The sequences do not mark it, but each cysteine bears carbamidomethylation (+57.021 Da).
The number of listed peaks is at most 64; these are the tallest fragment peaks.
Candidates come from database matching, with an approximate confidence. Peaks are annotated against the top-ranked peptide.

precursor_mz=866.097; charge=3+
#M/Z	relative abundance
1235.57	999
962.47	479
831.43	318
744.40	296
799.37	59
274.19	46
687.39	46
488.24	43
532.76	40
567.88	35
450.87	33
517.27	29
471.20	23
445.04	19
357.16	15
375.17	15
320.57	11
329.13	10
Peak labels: 274.19: y2; 517.27: y4; 687.39: y6; 744.40: y7; 831.43: y8; 962.47: y9; 1235.57: y12; 375.17: b3; 357.16: b3-H2O
Best hit: LTCISPYSAAIALGSEMSGGIQDVR
Probability: 90%
Theoretical neutral mass: 2595.2673 Da
Bond coverage: 8 of 24
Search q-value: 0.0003
Residues the ladder does not order: L1-C3, I4-L13, G14-E16, G20-I21, Q22-D23, V24-R25

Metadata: Enzymatic digestion was performed using trypsin. The measurements were made on Q Exactive.